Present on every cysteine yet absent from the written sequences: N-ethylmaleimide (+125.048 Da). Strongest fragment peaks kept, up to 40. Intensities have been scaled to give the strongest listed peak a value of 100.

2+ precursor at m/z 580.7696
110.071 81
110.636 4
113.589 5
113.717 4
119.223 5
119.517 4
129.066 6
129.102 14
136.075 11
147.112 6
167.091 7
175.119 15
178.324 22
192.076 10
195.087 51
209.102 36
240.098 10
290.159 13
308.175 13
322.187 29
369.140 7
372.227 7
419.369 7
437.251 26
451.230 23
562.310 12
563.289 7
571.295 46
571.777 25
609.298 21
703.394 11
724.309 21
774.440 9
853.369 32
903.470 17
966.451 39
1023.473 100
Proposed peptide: HGLEDGDYVR (99%)
Modifications: none; Molecular formula: C49H73N15O18; Calculated mass: 1159.5258 Da; Explained intensity: 54%; Cleavages seen: 6 of 9; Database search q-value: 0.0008; Neutral mass: 1159.525 Da; Residues the ladder does not order: E4-D5, G6-D7, Y8-V9
Peak identities:
110.071,immonium H
136.075,immonium Y
167.091,a2
175.119,y1
195.087,b2
290.159,b3-H2O
308.175,b3
437.251,y3
609.298,y5
853.369,y7
966.451,y8
1023.473,y9

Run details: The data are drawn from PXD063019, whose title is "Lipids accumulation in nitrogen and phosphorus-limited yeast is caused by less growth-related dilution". The study's record names Yarrowia lipolytica and Rhodotorula toruloides. The study tests whether lipid accumulation in nitrogen- or phosphorus-limited oleaginous yeasts comes from higher lipid biosynthetic flux or from less dilution by growth, using 13C-glucose tracing and quantitative proteomics in Rhodotorula toruloides and Yarrowia lipolytica. These runs are label-free, absolute-quantification proteomics of R. toruloides lysate spiked with the UPS2 standard and fractionated by reverse-phase HPLC. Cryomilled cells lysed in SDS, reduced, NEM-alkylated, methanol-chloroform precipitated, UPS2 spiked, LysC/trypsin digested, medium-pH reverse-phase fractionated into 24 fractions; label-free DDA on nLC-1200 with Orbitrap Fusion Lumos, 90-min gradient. The sample: strain: IFO0880; material: cells; method: label-free data-dependent acquisition, Orbitrap Fusion Lumos. Proteolysis was carried out with trypsin. Peptide fragmentation: HCD.